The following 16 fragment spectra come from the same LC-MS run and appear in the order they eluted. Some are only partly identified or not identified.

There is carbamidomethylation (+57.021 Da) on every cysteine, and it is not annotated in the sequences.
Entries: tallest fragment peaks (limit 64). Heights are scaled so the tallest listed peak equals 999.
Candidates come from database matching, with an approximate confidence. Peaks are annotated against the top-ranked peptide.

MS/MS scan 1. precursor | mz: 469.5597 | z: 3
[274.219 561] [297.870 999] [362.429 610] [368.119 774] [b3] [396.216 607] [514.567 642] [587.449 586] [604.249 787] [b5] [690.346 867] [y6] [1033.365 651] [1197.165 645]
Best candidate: DDHHVISNEVNK - 90%
Monoisotopic mass: 1405.6586 Da
Backbone bonds with an ion: 3 of 11

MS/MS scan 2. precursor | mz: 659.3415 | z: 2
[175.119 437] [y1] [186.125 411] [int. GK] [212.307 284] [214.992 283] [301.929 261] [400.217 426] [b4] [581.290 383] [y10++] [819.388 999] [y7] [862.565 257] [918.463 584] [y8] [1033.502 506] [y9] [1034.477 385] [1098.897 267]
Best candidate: VGKDVSNQISDR - 90%
Monoisotopic mass: 1316.6684 Da
Backbone bonds with an ion: 5 of 11

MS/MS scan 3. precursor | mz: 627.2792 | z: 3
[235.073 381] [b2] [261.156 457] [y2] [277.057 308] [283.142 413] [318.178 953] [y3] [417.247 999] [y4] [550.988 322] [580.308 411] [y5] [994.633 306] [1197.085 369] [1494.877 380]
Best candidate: M[+15.9949]SEIHTNNENNYVGNK - 90%
Monoisotopic mass: 1878.8166 Da
Backbone bonds with an ion: 5 of 15

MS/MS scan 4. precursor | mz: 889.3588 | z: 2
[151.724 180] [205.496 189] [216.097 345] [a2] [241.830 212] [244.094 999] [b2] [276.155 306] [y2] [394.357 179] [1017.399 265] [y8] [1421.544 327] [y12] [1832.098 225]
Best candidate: NEIGTDMCNHTNDEK - 90%
Monoisotopic mass: 1776.7043 Da
Backbone bonds with an ion: 4 of 14

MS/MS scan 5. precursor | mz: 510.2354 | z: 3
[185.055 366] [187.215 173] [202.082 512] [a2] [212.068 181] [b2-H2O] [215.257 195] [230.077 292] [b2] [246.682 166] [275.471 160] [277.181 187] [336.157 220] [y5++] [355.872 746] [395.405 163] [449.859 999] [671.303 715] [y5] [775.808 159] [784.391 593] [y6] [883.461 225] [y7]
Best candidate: DNTNSNVINNHMR - 90%
Monoisotopic mass: 1527.6848 Da
Backbone bonds with an ion: 4 of 12

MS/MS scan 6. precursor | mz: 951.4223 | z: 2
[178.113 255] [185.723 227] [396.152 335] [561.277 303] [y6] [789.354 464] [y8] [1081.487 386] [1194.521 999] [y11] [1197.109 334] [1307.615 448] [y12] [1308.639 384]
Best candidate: ENTSYINQYNNSGGANR - 90%
Monoisotopic mass: 1900.8300 Da
Backbone bonds with an ion: 4 of 16

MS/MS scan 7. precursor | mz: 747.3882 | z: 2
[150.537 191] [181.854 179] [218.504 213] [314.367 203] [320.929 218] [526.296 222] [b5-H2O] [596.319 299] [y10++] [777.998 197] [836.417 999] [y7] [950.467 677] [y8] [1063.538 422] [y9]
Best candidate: TSNKLNPVSYNTR - 90%
Monoisotopic mass: 1492.7634 Da
Backbone bonds with an ion: 4 of 12

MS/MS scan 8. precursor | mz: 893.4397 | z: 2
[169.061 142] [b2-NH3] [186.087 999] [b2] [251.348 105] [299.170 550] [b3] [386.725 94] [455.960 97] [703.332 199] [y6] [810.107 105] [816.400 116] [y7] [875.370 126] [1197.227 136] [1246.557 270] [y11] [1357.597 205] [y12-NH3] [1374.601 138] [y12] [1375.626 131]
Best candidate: GQIIQDNSNINNQAEK - 90%
Monoisotopic mass: 1784.8653 Da
Backbone bonds with an ion: 6 of 15

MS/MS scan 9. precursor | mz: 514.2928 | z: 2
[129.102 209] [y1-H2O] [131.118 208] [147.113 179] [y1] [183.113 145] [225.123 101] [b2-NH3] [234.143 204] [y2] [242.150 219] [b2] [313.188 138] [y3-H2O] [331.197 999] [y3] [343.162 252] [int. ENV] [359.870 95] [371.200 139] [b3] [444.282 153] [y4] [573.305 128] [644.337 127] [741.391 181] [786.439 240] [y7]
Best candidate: IQENVIPSK - 99%
Monoisotopic mass: 1026.5710 Da
Backbone bonds with an ion: 6 of 8

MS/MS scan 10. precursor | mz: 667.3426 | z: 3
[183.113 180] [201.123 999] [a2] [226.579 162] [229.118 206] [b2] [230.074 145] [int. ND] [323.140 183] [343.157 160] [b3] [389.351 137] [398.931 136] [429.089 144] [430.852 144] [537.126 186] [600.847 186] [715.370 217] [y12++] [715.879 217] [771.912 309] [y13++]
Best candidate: DLNDINDSNIRNNINKK - 90%
Monoisotopic mass: 1999.0083 Da
Backbone bonds with an ion: 4 of 16

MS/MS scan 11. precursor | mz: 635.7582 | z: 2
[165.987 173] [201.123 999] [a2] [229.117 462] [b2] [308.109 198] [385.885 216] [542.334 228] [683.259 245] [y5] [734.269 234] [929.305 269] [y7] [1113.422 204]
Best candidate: DIIMDNM[+15.9949]CDK - 70%; else DIIM[+15.9949]DNMCDK - 20%
The doubt is over which residue is modified.

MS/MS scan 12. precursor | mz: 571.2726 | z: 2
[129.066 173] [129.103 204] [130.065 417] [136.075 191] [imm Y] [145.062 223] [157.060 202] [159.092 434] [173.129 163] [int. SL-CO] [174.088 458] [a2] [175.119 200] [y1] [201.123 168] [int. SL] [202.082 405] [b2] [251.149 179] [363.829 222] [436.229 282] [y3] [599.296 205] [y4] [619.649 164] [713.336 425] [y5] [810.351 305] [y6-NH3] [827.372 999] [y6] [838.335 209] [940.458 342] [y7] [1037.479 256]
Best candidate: NSLNNYNFR - 99%
Monoisotopic mass: 1140.5312 Da
Backbone bonds with an ion: 6 of 8

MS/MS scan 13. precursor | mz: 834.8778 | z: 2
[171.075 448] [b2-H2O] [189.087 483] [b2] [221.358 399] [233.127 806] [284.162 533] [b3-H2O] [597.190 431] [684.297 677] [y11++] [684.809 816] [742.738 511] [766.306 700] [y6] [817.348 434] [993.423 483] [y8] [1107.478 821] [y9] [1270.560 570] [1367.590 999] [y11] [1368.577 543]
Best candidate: STLPYNNICTNDEK - 90%
Monoisotopic mass: 1667.7461 Da
Backbone bonds with an ion: 5 of 13

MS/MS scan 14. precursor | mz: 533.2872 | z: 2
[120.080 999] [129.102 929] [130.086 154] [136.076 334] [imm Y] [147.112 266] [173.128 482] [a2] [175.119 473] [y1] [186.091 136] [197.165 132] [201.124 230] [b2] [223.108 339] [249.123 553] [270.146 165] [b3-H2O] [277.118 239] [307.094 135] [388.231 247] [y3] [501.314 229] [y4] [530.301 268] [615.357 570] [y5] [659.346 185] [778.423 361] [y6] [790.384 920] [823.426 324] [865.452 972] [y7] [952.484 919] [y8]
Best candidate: LSSYNINVR - 99%
Monoisotopic mass: 1064.5615 Da
Backbone bonds with an ion: 7 of 8

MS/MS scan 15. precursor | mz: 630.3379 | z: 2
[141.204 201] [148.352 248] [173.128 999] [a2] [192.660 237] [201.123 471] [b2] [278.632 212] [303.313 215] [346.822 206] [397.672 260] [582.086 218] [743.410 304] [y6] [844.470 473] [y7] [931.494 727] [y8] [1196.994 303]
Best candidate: SLQSTINLNNR - 90%
Monoisotopic mass: 1258.6630 Da
Backbone bonds with an ion: 4 of 10

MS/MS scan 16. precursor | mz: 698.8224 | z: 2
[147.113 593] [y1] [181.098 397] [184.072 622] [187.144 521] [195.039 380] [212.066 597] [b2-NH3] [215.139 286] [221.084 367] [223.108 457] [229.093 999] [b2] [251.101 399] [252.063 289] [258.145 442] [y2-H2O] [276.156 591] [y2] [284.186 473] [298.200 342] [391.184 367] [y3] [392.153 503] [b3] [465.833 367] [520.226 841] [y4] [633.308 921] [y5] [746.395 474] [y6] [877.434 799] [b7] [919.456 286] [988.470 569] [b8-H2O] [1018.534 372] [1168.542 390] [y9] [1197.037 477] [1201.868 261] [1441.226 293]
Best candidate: NNYQMIIEDEK - 99%
Monoisotopic mass: 1395.6340 Da
Backbone bonds with an ion: 8 of 10

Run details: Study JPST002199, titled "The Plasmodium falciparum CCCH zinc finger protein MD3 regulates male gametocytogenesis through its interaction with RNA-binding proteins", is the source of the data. The sample: organism: Plasmodium falciparum. The peptides result from digestion with trypsin. Note that fragmentation was by HCD.